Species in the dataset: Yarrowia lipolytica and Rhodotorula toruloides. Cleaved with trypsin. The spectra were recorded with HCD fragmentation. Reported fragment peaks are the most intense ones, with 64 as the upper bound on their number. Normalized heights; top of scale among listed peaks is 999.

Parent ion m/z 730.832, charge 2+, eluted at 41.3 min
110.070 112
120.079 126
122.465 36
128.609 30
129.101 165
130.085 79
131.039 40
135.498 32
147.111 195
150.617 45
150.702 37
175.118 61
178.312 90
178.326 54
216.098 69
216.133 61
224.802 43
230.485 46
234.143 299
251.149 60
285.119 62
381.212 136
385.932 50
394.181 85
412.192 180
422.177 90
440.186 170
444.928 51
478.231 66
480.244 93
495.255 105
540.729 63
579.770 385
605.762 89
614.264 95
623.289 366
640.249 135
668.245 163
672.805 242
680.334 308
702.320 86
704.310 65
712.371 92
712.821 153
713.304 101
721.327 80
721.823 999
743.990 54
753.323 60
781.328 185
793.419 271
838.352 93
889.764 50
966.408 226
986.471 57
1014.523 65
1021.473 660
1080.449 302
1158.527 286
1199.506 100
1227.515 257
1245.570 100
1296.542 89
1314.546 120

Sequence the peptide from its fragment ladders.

With a charge of 2+, the precursor at m/z 730.832 amounts to 1459.649 Da as a neutral molecule.

Beginning at water plus a proton (19.018), read the y ions from the C-terminus:
y1 147.111: +128.093 = K
y2 234.143: +87.032 = S
y3 381.212: +147.069 = F
y4 495.255: +114.043 = N
y6 680.334: +185.079 = perhaps A + N, or G + Q (order unknown)
y7 793.419: +113.085 = L/I
y8 1021.473: +228.054 = C(+125.05)
y9 1158.527: +137.054 = H
y10 1245.570: +87.043 = S
Step from the final y ion to the whole peptide (MH+): 215.09 = perhaps N + T, or Q + S (order unknown)

b series from the N-terminal end, starting value H+ (1.007):
b? 216.098: +215.091 = perhaps N + T, or Q + S (order unknown)
b? 440.186: +224.088 = perhaps H + S (order unknown)
b? 668.245: +228.059 = C(+125.05)
b? 781.328: +113.083 = L/I
b? 838.352: +57.024 = G
b? 966.408: +128.056 = Q
b? 1080.449: +114.041 = N
b? 1227.515: +147.066 = F
b? 1314.546: +87.031 = S
Taking water and the last b ion from MH+ leaves 128.10 = K

So far the sequence reads <215.091>SHC(+125.05)LGQNFSK, with masses in place of the unread parts. Mass does not tell L from I, so L stands for either.

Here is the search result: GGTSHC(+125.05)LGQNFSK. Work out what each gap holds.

215.091 = GGT (calculated 215.091)
The peptide's calculated mass is 1459.651 Da.

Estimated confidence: high, 99%
Fragment matches: 110.07 -> H immonium | 120.08 -> F immonium | 129.10 -> y1-H2O | 130.09 -> y1-NH3 | 147.11 -> y1 | 216.10 -> b3 | 216.13 -> y2-H2O | 234.14 -> y2 | 285.12 -> b4-H2O | 381.21 -> y3 | 412.19 -> a5 | 422.18 -> b5-H2O | 440.19 -> b5 | 478.23 -> y4-NH3 | 495.26 -> y4 | 540.73 -> b10²⁺ | 579.77 -> y9²⁺ | 614.26 -> b11²⁺ | 623.29 -> y10²⁺ | 640.25 -> a6 | 668.25 -> b6 | 680.33 -> y6 | 702.32 -> y12²⁺ | 721.82 -> prec-H2O²⁺ | 781.33 -> b7 | 793.42 -> y7 | 838.35 -> b8 | 966.41 -> b9 | 1021.47 -> y8 | 1080.45 -> b10 | 1158.53 -> y9 | 1227.52 -> b11 | 1245.57 -> y10 | 1296.54 -> b12-H2O | 1314.55 -> b12